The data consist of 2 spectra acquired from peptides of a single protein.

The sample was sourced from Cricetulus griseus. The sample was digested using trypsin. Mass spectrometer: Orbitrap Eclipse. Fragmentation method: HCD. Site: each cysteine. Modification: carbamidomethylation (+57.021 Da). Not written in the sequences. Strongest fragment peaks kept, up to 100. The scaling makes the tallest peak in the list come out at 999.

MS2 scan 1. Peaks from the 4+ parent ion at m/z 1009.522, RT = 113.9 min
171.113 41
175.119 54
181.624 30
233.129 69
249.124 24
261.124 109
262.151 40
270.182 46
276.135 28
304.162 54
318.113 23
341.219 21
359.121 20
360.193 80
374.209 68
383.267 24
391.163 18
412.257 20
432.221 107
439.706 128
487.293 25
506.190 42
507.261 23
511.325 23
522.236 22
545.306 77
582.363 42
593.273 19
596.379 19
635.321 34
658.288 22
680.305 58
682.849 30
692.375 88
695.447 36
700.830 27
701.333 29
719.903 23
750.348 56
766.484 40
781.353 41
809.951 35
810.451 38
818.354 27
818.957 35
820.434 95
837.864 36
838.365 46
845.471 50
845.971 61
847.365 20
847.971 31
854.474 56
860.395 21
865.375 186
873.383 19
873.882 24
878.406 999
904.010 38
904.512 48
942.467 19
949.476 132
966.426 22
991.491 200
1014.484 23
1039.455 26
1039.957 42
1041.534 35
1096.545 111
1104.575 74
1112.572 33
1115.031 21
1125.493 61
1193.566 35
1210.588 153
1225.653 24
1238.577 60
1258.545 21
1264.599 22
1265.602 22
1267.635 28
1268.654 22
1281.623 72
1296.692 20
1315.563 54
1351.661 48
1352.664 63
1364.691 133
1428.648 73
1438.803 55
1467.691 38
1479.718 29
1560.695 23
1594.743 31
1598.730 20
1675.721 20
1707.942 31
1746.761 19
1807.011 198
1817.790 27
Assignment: VAVLQALASTVNRDPTAVPYVFQDDPYLIPTSAMESR 0.99
Assignments: {"878.406": "y8", "991.491": "y9", "1807.011": "b18", "1364.691": "y12", "439.706": "y8^2+", "261.124": "int(PY)", "360.193": "int(VPY)", "1104.575": "y10", "233.129": "int(PY-CO)", "374.209": "int(PYL)", "845.971": "b17-H2O^2+ M+1", "680.305": "y6", "750.348": "int(PYVFQD)", "854.474": "b17^2+", "1438.803": "b14", "175.119": "y1", "845.471": "b17-H2O^2+", "904.512": "b18^2+ M+1", "270.182": "b3", "582.363": "b6", "506.190": "int(FQDD)", "781.353": "y7", "171.113": "b2", "262.151": "y2", "766.484": "b8", "810.451": "b16-NH3^2+", "904.010": "b18^2+", "695.447": "b7", "818.957": "b16^2+", "809.951": "b16-H2O^2+", "635.321": "int(PYVFQ)", "1707.942": "b17", "1594.743": "y14", "682.849": "y12^2+", "1479.718": "y13", "1267.635": "y11", "276.135": "int(FQ)", "487.293": "int(PYLI)", "383.267": "b4", "719.903": "b14^2+", "511.325": "b5", "507.261": "int(PYVF)", "522.236": "y4", "341.219": "int(VLQ)", "860.395": "y8-H2O", "1115.031": "y19^2+", "412.257": "int(AVLQ)", "359.121": "int(QDD)", "593.273": "y5", "391.163": "int(FQD)"}

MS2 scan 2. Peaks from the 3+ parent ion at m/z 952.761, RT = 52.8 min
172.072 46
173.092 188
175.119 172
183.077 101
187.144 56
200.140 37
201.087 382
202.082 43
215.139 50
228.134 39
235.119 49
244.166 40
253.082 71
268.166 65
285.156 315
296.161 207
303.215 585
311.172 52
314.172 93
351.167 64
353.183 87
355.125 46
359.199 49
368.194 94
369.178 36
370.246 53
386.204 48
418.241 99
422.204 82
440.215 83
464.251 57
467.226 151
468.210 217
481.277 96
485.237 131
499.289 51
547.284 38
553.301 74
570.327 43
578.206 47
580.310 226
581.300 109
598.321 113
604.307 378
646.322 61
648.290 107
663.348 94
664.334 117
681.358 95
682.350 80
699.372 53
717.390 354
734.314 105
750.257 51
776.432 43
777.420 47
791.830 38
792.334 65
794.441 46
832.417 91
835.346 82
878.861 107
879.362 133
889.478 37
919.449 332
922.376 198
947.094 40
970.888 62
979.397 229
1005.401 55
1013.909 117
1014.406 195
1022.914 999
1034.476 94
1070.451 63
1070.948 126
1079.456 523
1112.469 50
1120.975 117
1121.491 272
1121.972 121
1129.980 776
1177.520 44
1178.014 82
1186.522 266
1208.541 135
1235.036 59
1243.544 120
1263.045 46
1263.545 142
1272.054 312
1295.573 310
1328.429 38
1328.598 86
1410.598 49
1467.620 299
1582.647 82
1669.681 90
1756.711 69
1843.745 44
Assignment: EALGNLTISNSSSDGDSSSDSDIGEDKR 0.99
Assignments: {"1022.914": "y20^2+", "1129.980": "y22^2+", "303.215": "y2", "1079.456": "y21^2+", "201.087": "b2", "604.307": "y5", "717.390": "y6", "919.449": "y8", "285.156": "int(LGN)", "1272.054": "y25^2+", "1295.573": "y12", "1467.620": "y14", "1186.522": "y23^2+", "979.397": "y19^2+", "580.310": "b6-H2O", "468.210": "b5-NH3", "296.161": "b3-H2O", "922.376": "y18^2+", "1014.406": "y20-NH3^2+", "173.092": "a2", "175.119": "y1", "467.226": "b5-H2O", "1263.545": "y25-NH3^2+", "1208.541": "y11", "879.362": "y17^2+ M+1", "485.237": "b5", "1070.948": "y21-NH3^2+", "1243.544": "y24^2+", "1120.975": "y22-H2O^2+", "1013.909": "y20-H2O^2+", "598.321": "b6", "581.300": "b6-NH3", "648.290": "y12^2+", "878.861": "y17^2+", "734.314": "y14^2+", "183.077": "b2-H2O", "418.241": "y3", "681.358": "b7-H2O", "1034.476": "y9", "314.172": "b3", "832.417": "y7", "1669.681": "y16", "353.183": "b4-H2O", "1328.598": "y26^2+", "1582.647": "y15", "1178.014": "y23-NH3^2+", "835.346": "y16^2+", "1756.711": "y17", "792.334": "y15^2+ M+1", "1070.451": "y21-H2O^2+", "970.888": "y19-NH3^2+", "1235.036": "y24-NH3^2+", "187.144": "int(LT-CO)", "699.372": "b7", "215.139": "int(LT)", "359.199": "y6^2+", "1410.598": "y13", "386.204": "int(GNLT)", "1263.045": "y25-H2O^2+", "172.072": "int(GN)", "794.441": "b8-H2O", "1843.745": "y18", "1177.520": "y23-H2O^2+", "202.082": "int(SN)", "570.327": "a6", "228.134": "int(NL)", "547.284": "y4", "791.830": "y15^2+", "200.140": "int(NL-CO)"}

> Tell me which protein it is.
Small ribosomal subunit protein mS39 (Ptcd3, A0A8C2LV87).

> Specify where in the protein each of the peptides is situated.
VAVLQALASTVNRDPTAVPYVFQDDPYLIPTSAMESR (68-104), EALGNLTISNSSSDGDSSSDSDIGEDKR (659-686).

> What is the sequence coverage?
Coverage: 65 of 688 residues, 9%.